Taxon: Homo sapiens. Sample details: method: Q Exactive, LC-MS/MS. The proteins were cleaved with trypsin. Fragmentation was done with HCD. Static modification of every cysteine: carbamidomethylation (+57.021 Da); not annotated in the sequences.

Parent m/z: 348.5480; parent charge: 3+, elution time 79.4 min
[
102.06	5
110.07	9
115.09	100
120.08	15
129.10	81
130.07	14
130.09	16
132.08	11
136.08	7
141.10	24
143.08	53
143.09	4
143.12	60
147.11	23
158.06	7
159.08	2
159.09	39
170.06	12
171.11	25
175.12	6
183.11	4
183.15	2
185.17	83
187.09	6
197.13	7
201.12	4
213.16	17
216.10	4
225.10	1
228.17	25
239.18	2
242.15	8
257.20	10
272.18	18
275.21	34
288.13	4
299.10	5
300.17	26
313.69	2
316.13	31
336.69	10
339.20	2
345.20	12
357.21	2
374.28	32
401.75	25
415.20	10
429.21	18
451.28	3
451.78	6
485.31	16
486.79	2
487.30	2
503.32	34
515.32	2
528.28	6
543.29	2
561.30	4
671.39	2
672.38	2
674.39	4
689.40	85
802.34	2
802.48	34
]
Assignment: AAVLWEVKK
Confidence: 0.99
Mods: none; Precursor mass error: +4.5 ppm; Intensity explained: 85%; Cleavages seen: 8 of 8; Source protein: All-trans-retinol dehydrogenase [NAD(+)] ADH1B (ADH1B, P00325); Protein's organism: Homo sapiens; Measured neutral mass: 1042.622 Da
Ions assigned: 147.11 y1+, 275.21 y2+, 374.28 y3+, 503.32 y4+, 689.40 y5+, 345.20 y5++, 802.48 y6+, 401.75 y6++, 451.28 y7++, 486.79 y8++, 143.08 b2+, 242.15 b3+, 129.10 y1-H2O+, 130.09 y1-NH3+, 257.20 y2-H2O+, 485.31 y4-H2O+, 671.39 y5-H2O+, 672.38 y5-NH3+, 336.69 y5-NH3++, 115.09 a2+, 143.12 int AV-CO, 171.11 int AV, 185.17 int VL-CO, 213.16 int VL, 228.17 int VK, 272.18 int LW-CO, 288.13 int WE-CO, 300.17 int LW, 316.13 int WE, 339.20 int EVK-H2O, 357.21 int EVK, 415.20 int WEV, 429.21 int LWE, 528.28 int VLWE, 543.29 int WEVK, 102.06 imm(E), 159.09 imm(W)